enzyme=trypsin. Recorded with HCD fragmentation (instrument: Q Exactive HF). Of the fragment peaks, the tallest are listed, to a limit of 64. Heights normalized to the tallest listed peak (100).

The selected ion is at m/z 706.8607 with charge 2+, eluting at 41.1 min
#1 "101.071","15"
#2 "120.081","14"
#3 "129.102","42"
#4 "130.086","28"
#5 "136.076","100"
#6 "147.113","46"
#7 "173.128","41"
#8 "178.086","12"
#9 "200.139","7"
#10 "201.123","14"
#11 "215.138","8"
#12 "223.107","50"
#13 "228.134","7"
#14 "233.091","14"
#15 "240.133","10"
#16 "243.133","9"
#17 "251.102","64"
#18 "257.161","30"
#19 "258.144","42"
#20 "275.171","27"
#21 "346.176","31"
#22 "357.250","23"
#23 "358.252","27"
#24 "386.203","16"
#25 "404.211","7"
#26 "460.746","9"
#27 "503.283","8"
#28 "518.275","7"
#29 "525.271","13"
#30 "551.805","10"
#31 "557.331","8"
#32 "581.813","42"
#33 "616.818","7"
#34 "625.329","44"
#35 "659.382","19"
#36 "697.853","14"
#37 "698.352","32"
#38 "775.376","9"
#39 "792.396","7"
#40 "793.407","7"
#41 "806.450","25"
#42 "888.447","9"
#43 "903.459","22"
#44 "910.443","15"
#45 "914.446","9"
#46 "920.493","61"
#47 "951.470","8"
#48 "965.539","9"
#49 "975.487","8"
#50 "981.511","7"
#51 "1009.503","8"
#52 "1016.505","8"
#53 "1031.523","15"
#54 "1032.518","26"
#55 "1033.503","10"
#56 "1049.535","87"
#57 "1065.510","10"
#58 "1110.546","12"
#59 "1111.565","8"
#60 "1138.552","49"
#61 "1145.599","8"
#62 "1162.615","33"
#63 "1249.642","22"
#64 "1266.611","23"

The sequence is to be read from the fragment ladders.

With a charge of 2+, the precursor at m/z 706.8607 amounts to 1411.707 Da as a neutral molecule.

y series (read from the C-terminus; start 19.018, water plus a proton):
y1 147.113: +128.095 = K
y2 275.171: +128.058 = Q
y3 404.211: +129.040 = E
y4 503.283: +99.072 = V
y5 659.382: +156.099 = R
y6 806.450: +147.068 = F
y7 920.493: +114.043 = N
y8 1049.535: +129.042 = E
y9 1162.615: +113.080 = L/I
y10 1249.642: +87.027 = S
Last y -> MH+ (whole peptide): 163.07 = Y

Reading the b ions from the N-terminus, with a proton (1.007) as the start:
b2 251.102: +250.095 = possibly C + F, or S + Y (order not shown)
b ion 910.443: +659.341 = an unresolved gap
b ion 1009.503: +99.060 = V
b ion 1138.552: +129.049 = E
b ion 1266.611: +128.059 = Q
Delta (MH+ - H2O - last b): 128.09 = K

Spectrum assigned to YSIENFRVEQK (calc. 1411.710 Da). The ladders do not distinguish L from I.

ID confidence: very strong
Assignments: 101.07 = immonium Q | 120.08 = immonium F | 129.10 = y1-H2O | 130.09 = y1-NH3 | 136.08 = immonium Y | 147.11 = y1 | 173.13 = internal SI-CO | 201.12 = internal SI | 215.14 = internal IE-CO | 223.11 = a2 | 233.09 = b2-H2O | 243.13 = internal IE | 251.10 = b2 | 257.16 = y2-H2O | 258.14 = y2-NH3 | 275.17 = y2 | 346.18 = b3-H2O | 386.20 = y3-H2O | 404.21 = y3 | 460.75 = y7++ | 503.28 = y4 | 525.27 = y8++ | 581.81 = y9++ | 616.82 = y10-NH3++ | 625.33 = y10++ | 659.38 = y5 | 697.85 = precursor-H2O++ | 698.35 = precursor-NH3++ | 806.45 = y6 | 903.46 = y7-NH3 | 910.44 = b7 | 920.49 = y7 | 981.51 = a8 | 1009.50 = b8 | 1031.52 = y8-H2O | 1032.52 = y8-NH3 | 1049.54 = y8 | 1138.55 = b9 | 1145.60 = y9-NH3 | 1162.62 = y9 | 1249.64 = y10 | 1266.61 = b10